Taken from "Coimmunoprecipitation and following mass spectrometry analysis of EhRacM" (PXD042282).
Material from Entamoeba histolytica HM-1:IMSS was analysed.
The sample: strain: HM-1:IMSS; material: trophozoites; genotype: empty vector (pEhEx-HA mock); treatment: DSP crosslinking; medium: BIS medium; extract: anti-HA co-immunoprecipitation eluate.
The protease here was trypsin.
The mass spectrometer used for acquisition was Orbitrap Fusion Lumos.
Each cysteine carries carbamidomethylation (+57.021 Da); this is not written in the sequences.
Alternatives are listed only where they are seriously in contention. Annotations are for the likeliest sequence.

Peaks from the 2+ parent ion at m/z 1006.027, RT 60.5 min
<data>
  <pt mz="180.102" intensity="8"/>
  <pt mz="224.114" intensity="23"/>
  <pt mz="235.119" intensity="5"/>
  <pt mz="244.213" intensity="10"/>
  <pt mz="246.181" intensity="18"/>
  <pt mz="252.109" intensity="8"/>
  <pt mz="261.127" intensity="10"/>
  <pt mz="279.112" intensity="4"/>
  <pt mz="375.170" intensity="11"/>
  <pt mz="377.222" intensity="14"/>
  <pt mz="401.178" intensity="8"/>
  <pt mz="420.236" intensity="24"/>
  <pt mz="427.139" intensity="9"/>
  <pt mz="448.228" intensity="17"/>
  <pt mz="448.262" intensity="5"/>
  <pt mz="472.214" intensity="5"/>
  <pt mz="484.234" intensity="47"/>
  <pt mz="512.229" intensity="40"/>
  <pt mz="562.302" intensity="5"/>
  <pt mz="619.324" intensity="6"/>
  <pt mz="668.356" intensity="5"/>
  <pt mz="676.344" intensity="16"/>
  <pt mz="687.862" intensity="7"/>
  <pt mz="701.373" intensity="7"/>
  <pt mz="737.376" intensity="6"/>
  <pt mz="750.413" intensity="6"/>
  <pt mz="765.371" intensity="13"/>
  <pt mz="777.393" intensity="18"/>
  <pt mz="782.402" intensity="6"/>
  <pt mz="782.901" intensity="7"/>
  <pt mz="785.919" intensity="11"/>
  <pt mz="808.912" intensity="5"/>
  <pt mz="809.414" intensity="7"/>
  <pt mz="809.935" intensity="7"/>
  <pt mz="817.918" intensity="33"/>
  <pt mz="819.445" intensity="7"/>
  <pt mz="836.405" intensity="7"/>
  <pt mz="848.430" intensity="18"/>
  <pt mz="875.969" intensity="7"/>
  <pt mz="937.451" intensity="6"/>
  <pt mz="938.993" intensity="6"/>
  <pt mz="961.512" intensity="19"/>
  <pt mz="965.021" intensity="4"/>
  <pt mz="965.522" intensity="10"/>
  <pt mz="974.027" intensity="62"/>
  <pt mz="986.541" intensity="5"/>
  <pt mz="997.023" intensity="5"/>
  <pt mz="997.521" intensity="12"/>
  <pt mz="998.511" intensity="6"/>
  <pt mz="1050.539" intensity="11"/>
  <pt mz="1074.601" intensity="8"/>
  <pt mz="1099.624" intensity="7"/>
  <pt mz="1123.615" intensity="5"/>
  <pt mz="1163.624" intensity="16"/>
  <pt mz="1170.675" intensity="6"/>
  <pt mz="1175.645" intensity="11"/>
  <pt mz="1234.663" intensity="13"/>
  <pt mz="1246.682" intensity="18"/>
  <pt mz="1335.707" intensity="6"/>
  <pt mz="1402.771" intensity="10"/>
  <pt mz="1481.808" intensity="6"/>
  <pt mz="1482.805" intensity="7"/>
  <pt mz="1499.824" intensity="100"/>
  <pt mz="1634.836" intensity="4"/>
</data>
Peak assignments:
y2	246.181
y3	377.222
y4	448.262
y5	562.302
y6	619.324
y7	676.344
y8	777.393
y9	848.430
y10	961.512
y11	1074.601
y12	1175.645
y13	1246.682
y15	1402.771
y16	1499.824
y16 2+	750.413
y18 2+	875.969
b2	261.127
b3	375.170
b4	512.229
b7	765.371
b8	836.405
b9	937.451
b10	1050.539
b11	1163.624
b12	1234.663
b13	1335.707
b13 2+	668.356
b16 2+	782.402
b17	1634.836
b17 2+	817.918
y16-H2O	1481.808
y16-NH3	1482.805
y17-H2O 2+	809.935
b4-CH4SO	448.228
b7-CH4SO	701.373
b10-CH4SO	986.541
b11-CH4SO	1099.624
b14-H2O 2+	687.862
b17-H2O 2+	808.912
a4	484.234
a7	737.376
p-CH4SO 2+	974.027
p-H2O 2+	997.023
p-NH3 2+	997.521
int(NH-CO)	224.114
int(HP)	235.119
int(NH)	252.109
b16 2+ isotope	782.901
b17-H2O 2+ isotope	809.414
Interpretation: LM(ox)NHPGVATILATGGNAMVK (99%)
Mods: oxidation on M2 | Formula: C86H147N25O26S2 | Monoisotopic mass: 2010.0391 Da | Explained intensity: 85% | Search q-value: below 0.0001 | Precursor neutral mass: 2010.039 Da | Order taken from the database: L1-M2, G6-V7, V19-K20